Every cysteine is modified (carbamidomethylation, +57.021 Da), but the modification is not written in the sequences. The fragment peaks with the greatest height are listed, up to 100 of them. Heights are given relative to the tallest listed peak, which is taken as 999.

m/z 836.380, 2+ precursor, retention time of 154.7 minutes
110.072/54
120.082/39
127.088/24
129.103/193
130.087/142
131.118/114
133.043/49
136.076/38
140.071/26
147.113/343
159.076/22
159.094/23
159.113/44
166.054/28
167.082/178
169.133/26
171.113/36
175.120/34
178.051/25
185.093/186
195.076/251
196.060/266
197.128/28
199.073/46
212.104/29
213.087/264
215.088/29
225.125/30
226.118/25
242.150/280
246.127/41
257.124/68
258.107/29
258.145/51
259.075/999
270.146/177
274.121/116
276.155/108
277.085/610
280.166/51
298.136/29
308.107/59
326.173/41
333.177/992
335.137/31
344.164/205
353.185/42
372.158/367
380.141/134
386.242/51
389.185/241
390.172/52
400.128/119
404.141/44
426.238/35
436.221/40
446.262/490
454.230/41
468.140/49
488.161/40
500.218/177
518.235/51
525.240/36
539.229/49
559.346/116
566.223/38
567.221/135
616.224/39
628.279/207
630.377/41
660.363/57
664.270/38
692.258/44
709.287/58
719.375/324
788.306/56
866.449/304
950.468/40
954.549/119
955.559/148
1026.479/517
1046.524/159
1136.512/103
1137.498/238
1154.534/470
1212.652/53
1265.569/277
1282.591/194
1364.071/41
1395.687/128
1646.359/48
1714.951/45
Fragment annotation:
  147.113 y1 +K
  276.155 y2 +E
  333.177 y3 +G
  446.262 y4 +I
  559.346 y5 +I
  719.375 y6 +C
  866.449 y7 +F
  1026.479 y8 +C
  1154.534 y9 +Q
  1282.591 y10 +Q
  1395.687 y11 +L
  277.085 b2 +EM(ox)
  390.172 b3 +L
  129.103 y1-H2O
  130.087 y1-NH3
  258.145 y2-H2O
  1136.512 y9-H2O
  1137.498 y9-NH3
  1265.569 y10-NH3
  213.087 b2-CH4SO
  259.075 b2-H2O
  326.173 b3-CH4SO
  372.158 b3-H2O
  454.230 b4-CH4SO
  500.218 b4-H2O
  628.279 b5-H2O
  788.306 b6-H2O
  171.113 internal IG
  242.150 internal LQ
  246.127 internal CI-CO
  257.124 internal QQ
  274.121 internal CI
  308.107 internal CF
  389.185 internal M(ox)LQ
  468.140 internal CFC
  120.082 immonium F
  133.043 immonium C(cam)
Top hit: EM(ox)LQQCFCIIGEK - high
Backbone bonds with an ion: 11 of 12
Protein: Caspase activity and apoptosis inhibitor 1 (CAAP1, Q9H8G2)
Location: 145-157

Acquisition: The biological source of the sample is Homo sapiens. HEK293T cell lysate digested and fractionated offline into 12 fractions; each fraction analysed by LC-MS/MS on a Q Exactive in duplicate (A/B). Sample details: strain: HEK293T; material: cells; method: Q Exactive, data-dependent MS/MS. The digestion used trypsin. The technique used to fragment the peptides was HCD.